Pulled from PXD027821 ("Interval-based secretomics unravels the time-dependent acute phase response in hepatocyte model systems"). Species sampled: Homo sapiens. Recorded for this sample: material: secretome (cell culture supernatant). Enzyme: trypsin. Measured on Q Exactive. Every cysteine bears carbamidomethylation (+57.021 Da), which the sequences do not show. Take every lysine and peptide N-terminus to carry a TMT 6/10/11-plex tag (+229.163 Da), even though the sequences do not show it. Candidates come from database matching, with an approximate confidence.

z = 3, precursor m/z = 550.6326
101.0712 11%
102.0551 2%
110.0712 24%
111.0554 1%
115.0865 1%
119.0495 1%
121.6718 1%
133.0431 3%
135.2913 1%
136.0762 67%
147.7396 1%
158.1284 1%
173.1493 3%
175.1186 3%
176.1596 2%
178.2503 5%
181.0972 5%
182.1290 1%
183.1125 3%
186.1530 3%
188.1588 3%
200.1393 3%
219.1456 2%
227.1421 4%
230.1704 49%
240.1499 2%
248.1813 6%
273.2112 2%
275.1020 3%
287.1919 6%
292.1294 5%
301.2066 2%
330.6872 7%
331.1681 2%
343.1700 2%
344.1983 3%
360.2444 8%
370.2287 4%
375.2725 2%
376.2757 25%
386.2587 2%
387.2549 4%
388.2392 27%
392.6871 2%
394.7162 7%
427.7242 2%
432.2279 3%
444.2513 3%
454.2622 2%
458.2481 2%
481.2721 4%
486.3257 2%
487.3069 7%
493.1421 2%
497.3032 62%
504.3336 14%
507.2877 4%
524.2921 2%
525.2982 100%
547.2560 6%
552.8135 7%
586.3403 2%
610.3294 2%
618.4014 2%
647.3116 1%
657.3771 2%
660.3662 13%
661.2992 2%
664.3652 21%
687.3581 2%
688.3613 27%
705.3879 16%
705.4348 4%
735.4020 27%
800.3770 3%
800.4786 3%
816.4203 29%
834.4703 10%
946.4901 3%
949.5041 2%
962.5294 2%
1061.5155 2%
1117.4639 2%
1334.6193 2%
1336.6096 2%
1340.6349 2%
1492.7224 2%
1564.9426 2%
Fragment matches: {"376.28": "y1 +K", "504.33": "y2 +Q", "664.37": "y3 +C", "735.40": "y4 +A", "834.47": "y5 +V", "962.53": "y6 +Q", "287.19": "b1 +G", "388.24": "b2 +T", "525.30": "b3 +H", "688.36": "b4 +Y", "816.42": "b5 +Q", "458.25": "b6++ +V", "486.33": "y2-H2O", "487.31": "y2-NH3", "370.23": "b2-H2O", "507.29": "b3-H2O", "360.24": "a2", "497.30": "a3", "660.37": "a4", "292.13": "int YQ", "101.07": "imm. Q", "110.07": "imm. H", "133.04": "imm. C(cam)", "136.08": "imm. Y", "230.17": "cleaved tag"}
Call: GTHYQVACQK
Reliability: 99%
Chemical formula: C66[13C]8H118N18[15N]2O20S
Theoretical neutral mass: 1648.8761 Da
Explained intensity: 76%
Bonds covered: 9 of 9
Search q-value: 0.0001
Protein match: DNA primase large subunit (PRIM2, P49643)